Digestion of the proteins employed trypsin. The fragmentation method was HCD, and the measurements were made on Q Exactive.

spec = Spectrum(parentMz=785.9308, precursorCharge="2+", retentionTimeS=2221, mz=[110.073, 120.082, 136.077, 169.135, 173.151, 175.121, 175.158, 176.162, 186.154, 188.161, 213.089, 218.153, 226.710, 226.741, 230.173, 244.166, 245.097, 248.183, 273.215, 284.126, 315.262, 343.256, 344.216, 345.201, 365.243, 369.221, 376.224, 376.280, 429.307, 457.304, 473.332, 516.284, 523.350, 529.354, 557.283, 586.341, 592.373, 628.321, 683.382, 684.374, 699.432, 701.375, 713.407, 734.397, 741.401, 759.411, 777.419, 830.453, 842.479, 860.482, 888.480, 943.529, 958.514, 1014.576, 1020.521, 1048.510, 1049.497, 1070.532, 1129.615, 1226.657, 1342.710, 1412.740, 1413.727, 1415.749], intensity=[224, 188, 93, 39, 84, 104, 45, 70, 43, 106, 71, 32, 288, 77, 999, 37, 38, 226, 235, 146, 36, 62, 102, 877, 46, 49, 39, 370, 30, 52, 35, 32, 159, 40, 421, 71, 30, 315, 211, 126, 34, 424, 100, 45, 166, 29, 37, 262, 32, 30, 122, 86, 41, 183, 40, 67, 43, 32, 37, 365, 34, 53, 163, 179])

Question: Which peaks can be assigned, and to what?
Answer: imm F at 120.082 | int. PN[Deamidated] at 213.089 | tag ion at 230.173 | int. PN[Deamidated]A at 284.126 | b1 at 345.201 | y1 at 376.280 | y2 at 523.350 | b3 at 557.283 | b4 at 628.321 | y3 at 683.382 | y3 13C at 684.374 | a5 at 713.407 | b5 at 741.401 | prec-NH3^2 at 777.419 | y4 at 830.453 | a6 at 860.482 | b6 at 888.480 | y5 at 943.529 | y6 at 1014.576 | a7 at 1020.521 | b7 at 1048.510 | b7 13C at 1049.497 | y8 at 1226.657

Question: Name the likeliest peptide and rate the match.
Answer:
1. [TMT6plex]-DPN[Deamidated]AIFC[Carbamidomethyl]FK[TMT6plex] - 0.99

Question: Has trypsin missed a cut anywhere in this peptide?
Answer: It has none.